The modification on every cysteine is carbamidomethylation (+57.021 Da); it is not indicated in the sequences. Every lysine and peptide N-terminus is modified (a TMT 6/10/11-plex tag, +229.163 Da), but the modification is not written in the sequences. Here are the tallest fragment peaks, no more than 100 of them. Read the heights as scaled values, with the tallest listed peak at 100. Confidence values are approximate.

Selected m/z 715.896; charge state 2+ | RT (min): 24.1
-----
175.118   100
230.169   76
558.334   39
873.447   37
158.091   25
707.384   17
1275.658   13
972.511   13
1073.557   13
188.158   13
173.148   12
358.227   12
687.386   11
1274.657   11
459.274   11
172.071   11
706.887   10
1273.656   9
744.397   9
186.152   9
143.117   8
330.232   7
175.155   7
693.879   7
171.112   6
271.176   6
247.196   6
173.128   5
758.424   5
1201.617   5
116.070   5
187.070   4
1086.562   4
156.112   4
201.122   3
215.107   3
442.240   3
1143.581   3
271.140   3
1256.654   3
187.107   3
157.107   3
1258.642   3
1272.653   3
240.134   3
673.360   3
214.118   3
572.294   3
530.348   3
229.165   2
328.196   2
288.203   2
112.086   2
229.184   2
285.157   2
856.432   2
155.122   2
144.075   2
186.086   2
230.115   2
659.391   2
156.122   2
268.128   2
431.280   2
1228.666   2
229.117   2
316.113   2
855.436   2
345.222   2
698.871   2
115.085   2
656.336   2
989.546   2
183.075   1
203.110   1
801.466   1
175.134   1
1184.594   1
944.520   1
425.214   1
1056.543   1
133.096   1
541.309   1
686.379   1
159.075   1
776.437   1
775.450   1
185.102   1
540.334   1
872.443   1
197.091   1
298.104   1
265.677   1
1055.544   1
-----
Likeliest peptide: QTVEADVNGLR
How sure: confident
Molecular formula: C57[13C]4H104N17[15N]O21
Theoretical neutral mass: 1429.7728 Da
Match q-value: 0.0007
Neutral mass: 1429.777 Da
Peak identities: y_1 175.118 | y_2 288.203 | y_3 345.222 | y_6 673.360 | y_7 744.397 | y_10 1073.557 | b_1 358.227 | b_2 459.274 | b_3 558.334 | b_4 687.386 | b_5 758.424 | b_6 873.447 | b_7 972.511 | b_8 1086.562 | b_9 1143.581 | b_10 1256.654 | y_1-18 157.107 | y_1-17 158.091 | y_2-17 271.176 | y_3-17 328.196 | y_4-17 442.240 | y_6-17 656.336 | y_10-18 1055.544 | y_10-17 1056.543 | b_3-18 540.334 | b_3-17 541.309 | b_6-18 855.436 | b_6-17 856.432 | a_1 330.232 | a_2 431.280 | a_3 530.348 | a_4 659.391 | a_7 944.520 | a_10 1228.666 | precursor-18^2 706.887 | precursor-17^2 707.384 | internal GL-28 143.117 | internal NG-28 144.075 | internal AD-28 159.075 | internal GL 171.112 | internal NG 172.071 | internal TV-28 173.128 | internal AD 187.070 | internal TV 201.122 | internal VN 214.118 | internal VE 229.117 | internal VNG 271.140 | internal EAD-18 298.104 | internal EAD 316.113 | R-17 immonium 112.086 | whole tag 230.169

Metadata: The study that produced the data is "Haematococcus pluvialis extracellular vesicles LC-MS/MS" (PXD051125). Recorded for this sample: organism: Haematococcus pluvialis; material: extracellular vesicles from culture medium; treatment: high light (350 µmol/m2/s) and sodium acetate (45 mM) stress; extract: exosome protein extraction kit, tryptic peptides; method: TMT labelling, HPLC fractionation, LC-MS/MS. Protease: trypsin.